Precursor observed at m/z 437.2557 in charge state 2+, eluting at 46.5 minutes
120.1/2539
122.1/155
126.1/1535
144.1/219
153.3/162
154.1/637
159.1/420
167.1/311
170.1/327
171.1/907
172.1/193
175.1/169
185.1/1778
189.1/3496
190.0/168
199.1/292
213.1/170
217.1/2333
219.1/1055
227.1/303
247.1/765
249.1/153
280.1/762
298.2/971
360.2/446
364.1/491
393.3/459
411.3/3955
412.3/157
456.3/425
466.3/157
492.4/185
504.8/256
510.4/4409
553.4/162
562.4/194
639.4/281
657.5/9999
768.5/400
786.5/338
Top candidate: SEFVILR[+10.0083]
How sure: firm, 99%
PTMs: a heavy SILAC label on R7
Calculated mass: 872.4995 Da
Precursor mass error: -3.1 ppm
Intensity explained: 78%
Organism: Homo sapiens
Fragment annotation:
657.5  y5
510.4  y4
411.3  y3
189.1  a2
120.1  imm. F
217.1  b2
185.1  y1
298.2  y2
280.1  y2-H2O
364.1  b3
393.3  y3-H2O
768.5  y6-H2O
786.5  y6
167.1  y1-H2O
199.1  b2-H2O
639.4  y5-H2O
412.3  y3 isotope

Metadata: organism=Homo sapiens. Recorded for this sample: strain: HEK293 Flp-In T-REx; material: whole cell lysate; medium: SILAC DMEM high glucose with 10% dialyzed FBS; time: 72 h after siRNA transfection; silac mix: TRABD siRNA versus non-targeting siRNA. Enzyme used for proteolysis: trypsin. Acquisition details: instrument Orbitrap Ascend, fragmentation HCD. Fragment masses are of low resolution, good to about 0.5 m/z.